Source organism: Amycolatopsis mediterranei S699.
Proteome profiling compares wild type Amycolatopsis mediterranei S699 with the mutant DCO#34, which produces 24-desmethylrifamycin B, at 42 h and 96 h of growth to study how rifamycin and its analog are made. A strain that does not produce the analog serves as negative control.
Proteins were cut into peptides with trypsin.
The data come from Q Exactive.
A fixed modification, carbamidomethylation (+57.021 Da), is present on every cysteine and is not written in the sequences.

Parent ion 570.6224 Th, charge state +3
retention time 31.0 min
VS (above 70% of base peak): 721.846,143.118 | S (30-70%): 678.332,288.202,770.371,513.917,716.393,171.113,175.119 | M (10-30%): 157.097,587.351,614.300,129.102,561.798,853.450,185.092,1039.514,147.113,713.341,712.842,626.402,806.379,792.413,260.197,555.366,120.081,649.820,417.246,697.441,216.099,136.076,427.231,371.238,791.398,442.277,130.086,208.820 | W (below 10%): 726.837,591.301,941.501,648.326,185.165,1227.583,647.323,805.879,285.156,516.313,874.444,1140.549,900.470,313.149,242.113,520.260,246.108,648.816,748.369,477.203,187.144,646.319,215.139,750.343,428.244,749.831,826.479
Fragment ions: 175.119 y1, 288.202 y2, 417.246 y3, 516.313 y4, 587.351 y5, 716.393 y6, 853.450 y7, 427.231 y7(2+), 1039.514 y9, 520.260 y9(2+), 1227.583 y11, 614.300 y11(2+), 649.820 y12(2+), 678.332 y13(2+), 721.846 y14(2+), 770.371 y15(2+), 513.917 y15(3+), 171.113 b2, 712.842 y14-H2O(2+), 143.118 a2, 157.097 internal PS-CO, 185.092 internal PS, 216.099 internal SGA, 242.113 internal PSG, 246.108 internal STG, 313.149 internal PSGA, 713.341 y14-H2O(2+) iso1
Potential peptides:
* AVPSGASTGEHEAVELR (secure)
Precursor error: +4.3 ppm
Matched intensity: 65%
Cleavages seen: 13 of 16
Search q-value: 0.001
Protein: Enolase (eno, A0A9R0UDF2)
Neutral mass: 1708.845 Da
Termini: one end was not made by the enzyme